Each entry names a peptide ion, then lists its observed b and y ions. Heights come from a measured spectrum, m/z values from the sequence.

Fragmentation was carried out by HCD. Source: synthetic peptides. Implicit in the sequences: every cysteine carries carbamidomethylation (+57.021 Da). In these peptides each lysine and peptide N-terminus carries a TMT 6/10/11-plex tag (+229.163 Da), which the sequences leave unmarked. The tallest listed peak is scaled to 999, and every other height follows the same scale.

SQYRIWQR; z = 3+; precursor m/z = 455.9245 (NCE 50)
175.1190=999 y1
303.1775=200 y2
317.2022=629 b1
382.7163=140 b4++
445.2608=569 b2
489.2568=260 y3
602.3409=150 y4
608.3242=200 b3

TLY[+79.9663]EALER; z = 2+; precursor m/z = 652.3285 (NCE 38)
175.1190=999 y1
304.1616=230 y2
331.2179=260 b1
417.2456=110 y3
444.3019=200 b2
488.2827=310 y4
617.3253=60 y5
687.3316=140 b3
816.3742=320 b4
860.3550=90 y6
887.4113=450 b5
973.4390=130 y7
1000.4954=180 b6
1129.5380=170 b7

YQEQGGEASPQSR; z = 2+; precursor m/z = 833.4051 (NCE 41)
175.1190=669 y1
262.1510=160 y2
390.2096=30 y3
393.2336=999 b1
487.2623=629 y4
521.2921=729 b2
574.2944=270 y5
645.3315=629 y6
650.3347=659 b3
774.3741=80 y7
778.3933=410 b4
831.3955=170 y8
835.4147=250 b5
888.4170=440 y9
892.4362=370 b6
1016.4756=440 y10
1021.4788=719 b7
1092.5159=370 b8
1145.5182=360 y11
1179.5480=340 b9
1273.5768=340 y12
1404.6593=40 b11

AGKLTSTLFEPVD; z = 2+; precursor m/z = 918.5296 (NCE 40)
233.1132=160 y2
301.2073=80 b1
330.1660=260 y3
508.8289=340 b6++
559.3527=999 b7++
615.8947=549 b8++
689.4290=220 b9++
715.4867=160 b3
753.9503=140 b10++
802.4766=30 b11++
828.5707=90 b4
929.6184=80 b5
1016.6505=90 b6
1117.6981=140 b7
1230.7822=100 b8
1377.8506=60 b9
1506.8932=20 b10

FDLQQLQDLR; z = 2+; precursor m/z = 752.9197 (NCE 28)
175.1190=100 y1
288.2030=999 y2
377.2386=60 b1
403.2299=20 y3
492.2656=230 b2
531.2885=10 y4
605.3496=40 b3
644.3726=20 y5
733.4082=60 b4
772.4312=20 y6
861.4668=50 b5
900.4897=20 y7
974.5508=30 b6
1013.5738=70 y8
1102.6094=20 b7
1128.6007=20 y9
1217.6364=190 b8
1330.7205=10 b9

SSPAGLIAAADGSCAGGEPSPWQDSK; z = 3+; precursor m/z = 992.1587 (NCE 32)
376.2757=370 y1
404.2343=100 b2
446.7399=50 y5++
463.3078=300 y2
495.2663=589 y6++
538.7823=100 y7++
572.3242=90 b4
578.3347=270 y3
587.3087=619 y8++
629.3456=140 b5
706.3933=310 y4
742.4297=529 b6
855.5137=519 b7
926.5508=519 b8
989.5254=500 y6
997.5880=310 b9
1068.6251=190 b10
1076.5574=110 y7
1173.6101=999 y8
1183.6520=140 b11
1302.6527=70 y9
1359.6742=70 y10
1416.6957=120 y11

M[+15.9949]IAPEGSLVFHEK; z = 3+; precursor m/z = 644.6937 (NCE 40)
321.6923=509 y3++
376.2757=749 y1
377.2056=130 b1
395.2265=100 y4++
444.7607=30 y5++
490.2897=200 b2
505.3183=999 y2
561.3268=609 b3
642.3773=589 y3
686.3771=50 y10++
721.8957=10 y11++
787.4221=80 b5
789.4457=500 y4
844.4436=110 b6
888.5141=150 y5
931.4756=290 b7
1001.5981=20 y6
1044.5597=90 b8
1088.6301=10 y7
1143.6282=30 b9
1145.6516=20 y8
1371.7469=30 y10

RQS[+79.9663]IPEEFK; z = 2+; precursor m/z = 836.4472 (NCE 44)
376.2757=719 y1
386.2713=999 b1
514.3299=240 b2
523.3442=450 y2
652.3867=350 y3
781.4293=80 y4
878.4821=839 y5